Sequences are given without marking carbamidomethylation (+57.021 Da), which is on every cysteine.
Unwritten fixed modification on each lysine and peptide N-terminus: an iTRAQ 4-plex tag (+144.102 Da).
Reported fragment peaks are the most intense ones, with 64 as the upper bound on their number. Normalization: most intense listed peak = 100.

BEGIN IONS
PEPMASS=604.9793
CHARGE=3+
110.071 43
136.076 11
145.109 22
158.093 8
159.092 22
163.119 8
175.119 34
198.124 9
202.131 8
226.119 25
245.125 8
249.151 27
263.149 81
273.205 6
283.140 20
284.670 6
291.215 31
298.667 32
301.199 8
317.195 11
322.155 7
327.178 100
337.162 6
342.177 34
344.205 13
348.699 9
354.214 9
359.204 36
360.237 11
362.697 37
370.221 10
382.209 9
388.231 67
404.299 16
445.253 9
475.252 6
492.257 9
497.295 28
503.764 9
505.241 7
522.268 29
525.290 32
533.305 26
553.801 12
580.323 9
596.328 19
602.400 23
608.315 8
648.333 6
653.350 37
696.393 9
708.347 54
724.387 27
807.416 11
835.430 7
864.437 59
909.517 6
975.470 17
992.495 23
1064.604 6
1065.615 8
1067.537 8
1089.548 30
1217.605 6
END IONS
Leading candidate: ATAHAGAPQGVWYPSR
Assignment confidence: confident, 99%
Mods: only the fixed ones
Precursor mass error: -1.6 ppm
Explained intensity: 78%
Protein: IQ domain-containing protein N (Iqcn, A0A1D5RMD1)
Residues: 1140-1155
Protein's organism: Mus musculus
Residues whose order the peaks leave open: A1-T2, P14-S15
Fragment matches:
110.07 immonium H
136.08 immonium Y
145.11 intact tag
158.09 y1-NH3
159.09 immonium W
175.12 y1
198.12 PQ-CO internal
226.12 PQ internal
245.13 y2-NH3
263.15 b4++
283.14 PQG internal
298.67 b5++
317.20 b2
327.18 b6++
337.16 AHAG internal
342.18 y3-NH3
359.20 y3
360.24 a3
362.70 b7++
370.22 b3-H2O
382.21 PQGV internal
388.23 b3
475.25 b9++
497.30 a4
503.76 b10++
505.24 y4-NH3
522.27 y4
525.29 b4
596.33 b5
653.35 b6
696.39 a7
708.35 y5
724.39 b7
807.42 y6
864.44 y7
975.47 y8-NH3
992.50 y8
1089.55 y9
1217.61 y11

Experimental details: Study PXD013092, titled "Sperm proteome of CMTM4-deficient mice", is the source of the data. Sample species: Mus musculus. Conditions of this sample: material: sperm; itraq mix: Cmtm4 knockout and wild type. Digestion protease: trypsin. Spectrometer: Q Exactive.